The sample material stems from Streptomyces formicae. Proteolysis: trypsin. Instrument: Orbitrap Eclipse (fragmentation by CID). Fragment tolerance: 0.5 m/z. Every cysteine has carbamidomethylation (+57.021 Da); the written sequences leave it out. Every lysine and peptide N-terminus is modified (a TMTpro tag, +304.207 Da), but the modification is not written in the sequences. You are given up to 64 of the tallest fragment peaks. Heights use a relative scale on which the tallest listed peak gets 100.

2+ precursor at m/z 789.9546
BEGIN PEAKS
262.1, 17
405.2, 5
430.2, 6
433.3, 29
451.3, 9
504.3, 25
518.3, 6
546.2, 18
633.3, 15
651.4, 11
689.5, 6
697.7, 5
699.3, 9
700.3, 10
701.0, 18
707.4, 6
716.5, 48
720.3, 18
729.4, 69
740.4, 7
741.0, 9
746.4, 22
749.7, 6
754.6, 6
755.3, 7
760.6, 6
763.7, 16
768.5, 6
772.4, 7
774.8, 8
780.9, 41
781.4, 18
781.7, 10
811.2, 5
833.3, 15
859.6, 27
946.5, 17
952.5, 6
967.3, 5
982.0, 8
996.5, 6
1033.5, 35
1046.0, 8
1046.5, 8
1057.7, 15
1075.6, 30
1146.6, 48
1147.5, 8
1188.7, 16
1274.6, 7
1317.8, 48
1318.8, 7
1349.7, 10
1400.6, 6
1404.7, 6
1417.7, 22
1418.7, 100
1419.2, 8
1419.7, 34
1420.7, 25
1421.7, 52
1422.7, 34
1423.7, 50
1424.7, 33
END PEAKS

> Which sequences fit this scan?
QLSLISELESR
Assignment confidence: high, 99%
Other possibilities: none

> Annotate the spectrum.
  262.1 y2
  405.2 a1
  433.3 b1
  504.3 y4
  518.3 a2
  546.2 b2
  633.3 y5 or b3
  720.3 y6
  729.4 b4-NH3
  746.4 b4
  780.9 precursor-H2O²⁺
  833.3 y7
  859.6 b5
  946.5 y8
  1033.5 y9
  1057.7 b7-H2O
  1075.6 b7
  1146.6 y10
  1147.5 y10 iso1
  1188.7 b8
  1317.8 b9
  1318.8 b9 iso1
  1404.7 b10